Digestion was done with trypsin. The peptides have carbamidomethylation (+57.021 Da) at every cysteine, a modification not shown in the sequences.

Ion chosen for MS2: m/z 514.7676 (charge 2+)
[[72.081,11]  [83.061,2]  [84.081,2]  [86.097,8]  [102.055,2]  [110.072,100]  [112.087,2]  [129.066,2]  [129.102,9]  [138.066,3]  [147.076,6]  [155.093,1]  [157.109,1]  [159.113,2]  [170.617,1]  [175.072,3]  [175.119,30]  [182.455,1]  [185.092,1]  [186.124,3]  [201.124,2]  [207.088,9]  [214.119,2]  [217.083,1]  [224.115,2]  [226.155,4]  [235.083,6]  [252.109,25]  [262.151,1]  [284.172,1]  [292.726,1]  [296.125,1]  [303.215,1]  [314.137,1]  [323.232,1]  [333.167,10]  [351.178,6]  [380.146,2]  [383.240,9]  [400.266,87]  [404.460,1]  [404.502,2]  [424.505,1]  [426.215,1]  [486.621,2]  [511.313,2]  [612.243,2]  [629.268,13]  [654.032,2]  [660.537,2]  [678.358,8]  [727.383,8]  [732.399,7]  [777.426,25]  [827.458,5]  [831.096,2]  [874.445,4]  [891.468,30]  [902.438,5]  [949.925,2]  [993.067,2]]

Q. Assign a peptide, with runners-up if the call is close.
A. HNVYDPKR
Estimated confidence: near certain, 99%

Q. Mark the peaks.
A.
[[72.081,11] [immonium V]  [83.061,2] [?]  [84.081,2] [immonium K-NH3]  [86.097,8] [?]  [102.055,2] [?]  [110.072,100] [immonium H]  [112.087,2] [immonium R-NH3]  [129.066,2] [?]  [129.102,9] [?]  [138.066,3] [?]  [147.076,6] [?]  [155.093,1] [?]  [157.109,1] [y1-H2O]  [159.113,2] [?]  [170.617,1] [?]  [175.072,3] [?]  [175.119,30] [y1]  [182.455,1] [?]  [185.092,1] [?]  [186.124,3] [internal NV-CO]  [201.124,2] [?]  [207.088,9] [?]  [214.119,2] [internal NV]  [217.083,1] [?]  [224.115,2] [a2]  [226.155,4] [internal PK]  [235.083,6] [b2-NH3]  [252.109,25] [b2]  [262.151,1] [?]  [284.172,1] [?]  [292.726,1] [?]  [296.125,1] [?]  [303.215,1] [y2]  [314.137,1] [?]  [323.232,1] [?]  [333.167,10] [b3-H2O]  [351.178,6] [b3]  [380.146,2] [?]  [383.240,9] [y3-NH3]  [400.266,87] [y3]  [404.460,1] [?]  [404.502,2] [?]  [424.505,1] [?]  [426.215,1] [?]  [486.621,2] [?]  [511.313,2] [?]  [612.243,2] [b5-NH3]  [629.268,13] [b5]  [654.032,2] [?]  [660.537,2] [?]  [678.358,8] [y5]  [727.383,8] [?]  [732.399,7] [?]  [777.426,25] [y6]  [827.458,5] [?]  [831.096,2] [?]  [874.445,4] [y7-NH3]  [891.468,30] [y7]  [902.438,5] [?]  [949.925,2] [?]  [993.067,2] [?]]

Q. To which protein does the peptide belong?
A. Malate dehydrogenase, mitochondrial (P37227), residues 127 to 134; number of other genes with the same peptide: 1.

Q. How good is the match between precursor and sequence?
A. From the calculated m/z, 514.7672, an error of +0.7 ppm follows.

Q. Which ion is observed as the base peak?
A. The signal at m/z 110.072 corresponds to immonium H, namely the immonium ion of histidine.